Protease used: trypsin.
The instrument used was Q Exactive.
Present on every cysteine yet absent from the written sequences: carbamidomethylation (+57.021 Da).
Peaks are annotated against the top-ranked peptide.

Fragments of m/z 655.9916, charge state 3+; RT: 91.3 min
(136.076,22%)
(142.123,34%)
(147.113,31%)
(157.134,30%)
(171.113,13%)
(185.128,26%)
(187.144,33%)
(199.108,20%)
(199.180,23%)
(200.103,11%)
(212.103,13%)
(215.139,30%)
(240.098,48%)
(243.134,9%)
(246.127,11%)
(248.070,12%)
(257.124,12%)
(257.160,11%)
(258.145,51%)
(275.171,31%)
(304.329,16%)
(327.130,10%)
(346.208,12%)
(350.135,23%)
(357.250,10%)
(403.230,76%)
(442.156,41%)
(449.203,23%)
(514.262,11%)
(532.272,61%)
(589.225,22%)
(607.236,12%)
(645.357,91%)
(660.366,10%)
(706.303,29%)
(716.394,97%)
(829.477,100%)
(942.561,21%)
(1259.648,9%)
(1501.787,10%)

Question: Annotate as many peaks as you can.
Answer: y1 (147.113) | y2 (275.171) | y3 (346.208) | y4 (403.230) | y5 (532.272) | y6 (645.357) | y7 (716.394) | y8 (829.477) | y9 (942.561) | b5 (607.236) | b6 (706.303) | y2-H2O (257.160) | y2-NH3 (258.145) | y5-H2O (514.262) | b2-H2O (240.098) | b3-H2O (327.130) | b4-H2O (442.156) | b5-H2O (589.225) | int LA-CO (157.134) | int VA (171.113) | int LA (185.128) | int AQ (200.103) | int LE-CO (215.139) | int LE (243.134) | int SC (248.070) | int GAQ (257.124) | int SDF (350.135) | int SDFV (449.203)

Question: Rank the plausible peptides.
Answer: EQSDFVASCILALEGAQK 0.99

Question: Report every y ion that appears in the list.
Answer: y1, y2, y3, y4, y5, y6, y7, y8 and y9.

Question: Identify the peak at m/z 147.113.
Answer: The peak at m/z 147.113 comes from y1, that is, the last residue (K), charge 1+.

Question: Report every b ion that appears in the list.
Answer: b5 and b6.

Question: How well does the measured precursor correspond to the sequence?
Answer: The expected m/z is 655.9911, making the error +0.8 ppm.